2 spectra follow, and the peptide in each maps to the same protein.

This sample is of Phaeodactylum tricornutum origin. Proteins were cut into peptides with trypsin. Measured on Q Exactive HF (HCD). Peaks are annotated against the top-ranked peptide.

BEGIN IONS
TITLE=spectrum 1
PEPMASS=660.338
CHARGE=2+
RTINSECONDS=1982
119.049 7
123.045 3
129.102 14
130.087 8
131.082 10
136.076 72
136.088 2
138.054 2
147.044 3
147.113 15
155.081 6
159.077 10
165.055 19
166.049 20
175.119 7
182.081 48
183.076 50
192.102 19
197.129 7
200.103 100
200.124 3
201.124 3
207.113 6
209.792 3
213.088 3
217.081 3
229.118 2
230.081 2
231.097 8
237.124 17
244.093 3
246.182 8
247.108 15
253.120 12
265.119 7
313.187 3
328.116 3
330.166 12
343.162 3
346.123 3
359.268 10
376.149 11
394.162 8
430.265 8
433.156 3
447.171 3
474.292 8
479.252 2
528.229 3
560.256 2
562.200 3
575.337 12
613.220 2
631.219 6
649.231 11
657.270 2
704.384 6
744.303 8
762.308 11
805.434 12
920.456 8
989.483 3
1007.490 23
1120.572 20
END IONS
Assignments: 129.102: y1-H2O; 130.087: y1-NH3; 147.113: y1; 183.076: b2-NH3; 200.103: b2; 246.182: y2; 313.187: b3; 328.116: int(DTE-H2O); 330.166: int(TDL); 346.123: int(DTE); 359.268: y3; 433.156: int(SDTE); 447.171: int(DTET); 474.292: y4; 575.337: y5; 704.384: y6; 805.434: y7; 920.456: y8; 989.483: y9-H2O; 1007.490: y9; 1120.572: y10
Leading candidate: AQLSDTETDLVK, probability 0.99

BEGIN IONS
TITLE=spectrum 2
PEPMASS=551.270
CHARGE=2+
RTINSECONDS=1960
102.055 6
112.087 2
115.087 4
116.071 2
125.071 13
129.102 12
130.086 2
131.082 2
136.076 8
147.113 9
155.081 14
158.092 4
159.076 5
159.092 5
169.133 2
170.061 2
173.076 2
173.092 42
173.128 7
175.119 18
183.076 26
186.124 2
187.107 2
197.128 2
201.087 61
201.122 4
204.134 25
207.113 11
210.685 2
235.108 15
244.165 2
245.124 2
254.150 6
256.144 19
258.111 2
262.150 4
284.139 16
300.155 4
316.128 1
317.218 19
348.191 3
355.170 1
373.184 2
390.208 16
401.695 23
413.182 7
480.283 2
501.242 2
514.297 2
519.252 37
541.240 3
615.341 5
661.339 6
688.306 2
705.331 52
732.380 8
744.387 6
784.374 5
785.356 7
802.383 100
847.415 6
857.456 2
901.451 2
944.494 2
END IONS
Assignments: 102.055: a1; 112.087: R-NH3 immonium; 158.092: y1-NH3; 159.092: W immonium; 169.133: int(VP-CO); 173.092: a2; 175.119: y1; 183.076: b2-H2O; 197.128: int(VP); 201.087: b2; 245.124: y2-NH3; 256.144: int(PW-CO); 262.150: y2; 284.139: int(PW); 300.155: b3; 316.128: int(WE); 373.184: y3-NH3; 390.208: y3; 401.695: y6^2+; 413.182: int(PWE); 501.242: y4-H2O; 519.252: y4; 541.240: int(PWEQ); 688.306: y5-NH3; 705.331: y5; 784.374: y6-H2O; 785.356: y6-NH3; 802.383: y6; 901.451: y7
Leading candidate: EAVPWEQSR, probability 0.99

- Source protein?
  Acetyl-coa carboxylase (ACC1, B7G7S4).